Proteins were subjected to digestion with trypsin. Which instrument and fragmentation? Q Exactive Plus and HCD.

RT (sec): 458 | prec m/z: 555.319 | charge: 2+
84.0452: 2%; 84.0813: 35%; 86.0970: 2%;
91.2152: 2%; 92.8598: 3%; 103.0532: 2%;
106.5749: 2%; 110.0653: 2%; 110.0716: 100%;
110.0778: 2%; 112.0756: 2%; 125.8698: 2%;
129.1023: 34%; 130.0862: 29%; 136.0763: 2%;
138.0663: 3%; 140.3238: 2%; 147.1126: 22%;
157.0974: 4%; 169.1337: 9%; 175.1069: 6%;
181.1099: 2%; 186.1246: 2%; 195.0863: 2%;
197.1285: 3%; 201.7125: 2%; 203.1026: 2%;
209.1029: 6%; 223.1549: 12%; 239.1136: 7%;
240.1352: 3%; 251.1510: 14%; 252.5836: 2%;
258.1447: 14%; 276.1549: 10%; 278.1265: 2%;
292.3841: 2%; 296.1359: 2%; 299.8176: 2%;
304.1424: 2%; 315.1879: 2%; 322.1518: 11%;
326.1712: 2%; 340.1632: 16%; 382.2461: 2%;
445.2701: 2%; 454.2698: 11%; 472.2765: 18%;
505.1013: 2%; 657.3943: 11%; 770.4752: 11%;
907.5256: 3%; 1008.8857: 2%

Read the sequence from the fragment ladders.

Precursor at m/z 555.319 and 2+, hence neutral mass 1108.623 Da.

y series, reading in from the C-terminus, initial value water plus a proton (19.018):
y1 147.1126: +128.0948 = K
y2 276.1549: +129.0423 = E
y4 472.2765: +196.1216 = possibly P + V (order not shown)
y6 657.3943: +185.1178 = possibly G + K (order not shown)
y7 770.4752: +113.0809 = L/I
Spacing between the final y ion and MH+: 339.16 = a gap that this step does not resolve

b ladder as read from the N-terminus, with a proton (1.007) as the base:
b2 203.1026: +202.0953 = possibly A + M, or T + T (order not shown)
b3 340.1632: +137.0606 = H

These steps get as far as {202.0953}HL{185.1178}{196.1216}EK, leaving the gaps open. I and L are not distinguished.

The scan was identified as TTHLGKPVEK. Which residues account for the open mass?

TT accounts for the 202.0953 gap (calc. 202.095).
GK accounts for the 185.1178 gap (calc. 185.116).
PV accounts for the 196.1216 gap (calc. 196.121).
Its calculated mass is 1108.624 Da, and the precursor gives 1108.623.

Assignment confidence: 0.99
Assignments: {"84.0452": "immonium E-H2O", "84.0813": "immonium K-NH3", "86.0970": "immonium L/I", "110.0716": "immonium H", "129.1023": "y1-H2O", "130.0862": "y1-NH3", "147.1126": "y1", "169.1337": "int(PV-CO)", "175.1069": "a2", "186.1246": "int(GK)", "197.1285": "int(PV)", "203.1026": "b2", "223.1549": "int(HL-CO)", "239.1136": "int(TH)", "251.1510": "int(HL)", "258.1447": "y2-H2O", "276.1549": "y2", "322.1518": "b3-H2O", "326.1712": "int(PVE)", "340.1632": "b3", "382.2461": "int(GKPV)", "445.2701": "y8-H2O 2+", "454.2698": "y8 2+", "472.2765": "y4", "657.3943": "y6", "770.4752": "y7"}